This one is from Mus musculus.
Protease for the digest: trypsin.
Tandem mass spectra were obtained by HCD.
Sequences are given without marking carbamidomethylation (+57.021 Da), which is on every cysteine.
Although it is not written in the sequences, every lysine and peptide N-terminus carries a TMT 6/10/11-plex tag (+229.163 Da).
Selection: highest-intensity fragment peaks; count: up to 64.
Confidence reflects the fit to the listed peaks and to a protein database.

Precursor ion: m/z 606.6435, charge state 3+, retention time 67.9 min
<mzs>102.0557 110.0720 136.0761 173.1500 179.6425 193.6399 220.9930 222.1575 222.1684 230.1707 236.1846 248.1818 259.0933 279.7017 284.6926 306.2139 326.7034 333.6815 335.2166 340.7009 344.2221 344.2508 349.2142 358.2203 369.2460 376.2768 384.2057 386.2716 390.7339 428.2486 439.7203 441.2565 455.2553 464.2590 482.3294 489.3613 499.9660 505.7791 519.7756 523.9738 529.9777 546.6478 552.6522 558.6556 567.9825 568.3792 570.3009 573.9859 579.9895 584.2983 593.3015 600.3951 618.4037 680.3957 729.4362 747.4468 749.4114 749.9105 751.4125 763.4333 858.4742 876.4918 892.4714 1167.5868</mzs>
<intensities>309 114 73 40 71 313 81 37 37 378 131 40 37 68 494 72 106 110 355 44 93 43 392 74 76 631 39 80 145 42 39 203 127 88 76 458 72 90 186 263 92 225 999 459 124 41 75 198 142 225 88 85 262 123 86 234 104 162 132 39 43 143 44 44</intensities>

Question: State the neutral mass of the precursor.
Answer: The expression (m/z − 1.00728) × 3 evaluates to 1816.909 Da.

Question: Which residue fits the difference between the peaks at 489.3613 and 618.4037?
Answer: The difference is 129.0424, which corresponds to glutamate (E), residue mass 129.0426.

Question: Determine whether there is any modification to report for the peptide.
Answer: Yes, this peptide has phosphorylation on S3 and oxidation on M5.

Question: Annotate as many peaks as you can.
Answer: 376.2768 y1 +K | 489.3613 y2 +L | 618.4037 y3 +E | 747.4468 y4 +E | 876.4918 y5 +E | 386.2716 b1 +R | 193.6399 b1 2+ | 333.6815 b3 2+ +IS[Phospho] | 600.3951 y3-H2O | 729.4362 y4-H2O | 858.4742 y5-H2O | 482.3294 b2-NH3 | 568.3792 b3-H3PO4 | 284.6926 b3-H3PO4 2+ | 349.2142 b4-H3PO4 2+ | 573.9859 p-H3PO4 3+ | 102.0557 immonium E | 230.1707 intact tag

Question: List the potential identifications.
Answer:
1) RIS[Phospho]EM[Oxidation]EEELK (confident)

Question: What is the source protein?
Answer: Protein phosphatase 1 regulatory subunit 12A (Ppp1r12a, Q9DBR7), residues 992 to 1001.

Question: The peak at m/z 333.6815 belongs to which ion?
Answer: m/z 333.6815 represents b3 2+, namely the first 3 residues (RIS), charge 2+.

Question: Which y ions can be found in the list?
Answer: y1, y2, y3, y4 and y5.